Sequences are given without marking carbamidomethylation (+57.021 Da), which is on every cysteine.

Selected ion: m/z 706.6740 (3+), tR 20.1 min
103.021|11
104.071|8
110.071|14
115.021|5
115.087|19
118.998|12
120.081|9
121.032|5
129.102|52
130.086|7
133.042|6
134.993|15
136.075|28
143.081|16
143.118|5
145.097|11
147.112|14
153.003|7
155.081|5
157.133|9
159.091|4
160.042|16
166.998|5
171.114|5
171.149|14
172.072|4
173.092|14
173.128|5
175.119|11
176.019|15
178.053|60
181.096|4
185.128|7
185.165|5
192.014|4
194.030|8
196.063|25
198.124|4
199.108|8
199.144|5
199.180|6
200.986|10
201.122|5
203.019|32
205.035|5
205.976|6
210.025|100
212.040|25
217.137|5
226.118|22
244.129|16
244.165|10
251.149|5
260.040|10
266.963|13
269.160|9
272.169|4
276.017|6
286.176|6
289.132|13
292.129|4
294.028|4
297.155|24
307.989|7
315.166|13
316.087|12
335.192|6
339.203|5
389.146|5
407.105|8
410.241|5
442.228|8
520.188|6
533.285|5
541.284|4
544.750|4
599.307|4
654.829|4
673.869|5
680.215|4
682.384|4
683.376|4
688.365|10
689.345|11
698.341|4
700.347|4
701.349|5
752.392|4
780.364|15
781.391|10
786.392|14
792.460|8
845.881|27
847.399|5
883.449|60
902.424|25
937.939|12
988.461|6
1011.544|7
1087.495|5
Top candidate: AATAIMCDLCKPPPQESTK (near certain, 99%)
Elemental formula: C88H148N24O30S3
Calculated monoisotopic mass: 2116.9955 Da
Matched intensity: 36%
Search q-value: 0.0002
Source protein: E3 ubiquitin-protein ligase Trim36 (Trim36, Q80WG7)
Location: 151-169
Fragment ions: {"y8": 883.449, "y1-H2O": 129.102, "y14^2": 845.881, "y15^2": 902.424, "b4-H2O": 297.155, "b3-H2O": 226.118, "a2": 115.087, "b3": 244.129, "b2": 143.081, "y13^2": 780.364, "y7": 786.392, "y1": 147.112, "b4": 315.166, "y16^2": 937.939, "y6": 689.345, "int(MCD)": 407.105, "y8^2": 442.228, "y1-NH3": 130.086, "y9": 1011.544, "int(IMCD)": 520.188, "int(TAI)": 286.176, "y17^2": 988.461, "y3": 335.192, "C(cam) immonium": 133.042, "int(CDL)": 389.146, "b5-H2O": 410.241, "b6-H2O": 541.284, "y12^2": 700.347}

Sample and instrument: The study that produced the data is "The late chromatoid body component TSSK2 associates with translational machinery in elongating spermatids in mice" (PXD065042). Species of origin: Mus musculus. Testis lysate in 1% Triton X-100; co-IP with anti-TSSK2 or mouse IgG on Protein G Dynabeads; on-bead digestion; nano-LC C18 40 min gradient; Q Exactive HF DDA top-10 HCD; Mascot/Proteome Discoverer search. Sample conditions: strain: C57BL/6; material: testis lysate; treatment: anti-TSSK2 immunoprecipitation; extract: co-immunoprecipitation on Protein G beads. Enzyme used for proteolysis: trypsin. For these measurements the instrument was Q Exactive HF and fragmentation was done by HCD.